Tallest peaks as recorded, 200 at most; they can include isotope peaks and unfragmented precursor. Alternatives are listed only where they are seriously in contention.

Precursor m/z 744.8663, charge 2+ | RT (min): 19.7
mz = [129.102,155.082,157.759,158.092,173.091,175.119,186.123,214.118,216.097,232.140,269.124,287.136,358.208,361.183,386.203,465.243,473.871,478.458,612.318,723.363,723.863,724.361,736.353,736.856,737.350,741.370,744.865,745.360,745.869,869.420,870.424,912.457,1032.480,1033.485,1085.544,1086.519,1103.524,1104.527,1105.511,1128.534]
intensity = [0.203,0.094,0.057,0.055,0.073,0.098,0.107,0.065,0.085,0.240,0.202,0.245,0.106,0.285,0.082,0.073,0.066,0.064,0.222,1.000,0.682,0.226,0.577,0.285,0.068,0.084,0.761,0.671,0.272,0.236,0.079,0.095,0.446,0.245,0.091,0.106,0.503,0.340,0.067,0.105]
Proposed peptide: ATNVAYQEHNVSR [99%]
Mods: none
Calculated mass: 1487.7117 Da
Matched intensity: 76%
Cleavages seen: 8 of 12
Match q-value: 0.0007
Organism: Dreissena polymorpha
Peak annotations:
- b2-H2O, 155.082
- y1-NH3, 158.092
- b2, 173.091
- y1, 175.119
- internal NV-CO, 186.123
- internal NV, 214.118
- internal TN, 216.097
- b3-H2O, 269.124
- b3, 287.136
- a4, 358.208
- b4, 386.203
- y5, 612.318
- y6-H2O, 723.363
- y6-H2O M+1, 724.361
- precursor-NH3²⁺, 736.353
- precursor-NH3²⁺ M+1, 736.856
- y6, 741.370
- precursor²⁺, 744.865
- precursor²⁺ M+1, 745.360
- precursor²⁺ M+2, 745.869
- y7, 869.420
- y7 M+1, 870.424
- y8, 1032.480
- y8 M+1, 1033.485
- y9, 1103.524
- y9 M+1, 1104.527

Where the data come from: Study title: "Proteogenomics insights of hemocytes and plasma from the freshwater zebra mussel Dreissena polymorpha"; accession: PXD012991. Biological source: Dreissena polymorpha. Protein digestion was performed with trypsin. Spectra from Q Exactive.